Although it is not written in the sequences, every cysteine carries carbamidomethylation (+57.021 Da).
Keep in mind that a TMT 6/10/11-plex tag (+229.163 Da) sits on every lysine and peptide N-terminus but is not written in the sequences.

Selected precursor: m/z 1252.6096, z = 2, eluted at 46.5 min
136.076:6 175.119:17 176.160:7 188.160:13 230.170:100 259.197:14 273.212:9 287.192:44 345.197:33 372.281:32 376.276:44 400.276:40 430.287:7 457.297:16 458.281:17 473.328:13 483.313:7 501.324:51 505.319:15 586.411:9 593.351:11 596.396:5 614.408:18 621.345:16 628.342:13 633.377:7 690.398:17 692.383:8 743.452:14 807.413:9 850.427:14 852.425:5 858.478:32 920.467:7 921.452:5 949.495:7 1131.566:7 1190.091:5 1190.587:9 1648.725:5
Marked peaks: 376.276 is y1+; 505.319 is y2+; 633.377 is y3+; 690.398 is y4+; 850.427 is y5+; 949.495 is y6+; 287.192 is b1+; 400.276 is b2+; 501.324 is b3+; 614.408 is b4+; 743.452 is b5+; 858.478 is b6+; 1131.566 is b9+; 483.313 is b3-H2O+; 596.396 is b4-H2O+; 259.197 is a1+; 372.281 is a2+; 473.328 is a3+; 586.411 is a4+; 136.076 is immonium Y; 230.170 is whole tag
Putative peptide: GLTIEDSGEYTCVCGQEK (near certain, 99%)
Modified residues: only the fixed ones; Formula: C99[13C]8H172N24[15N]2O38S2; Precursor error: +2.8 ppm; From protein: Obscurin (Obscn, A2AAJ9); Taxon: Mus musculus; Observed mass: 2503.205 Da

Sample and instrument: Origin (species): Mus musculus. Sample details: strain: C57BL/6 background; material: tibialis anterior muscle; health: mixed: healthy and Duchenne muscular dystrophy models; time: 16 weeks of age; multiplexed genotypes: wild type, mdx, mdx52 (3 mice each); fraction: IEF fraction 19. Digest: trypsin. Instrument and fragmentation method: Q Exactive, HCD.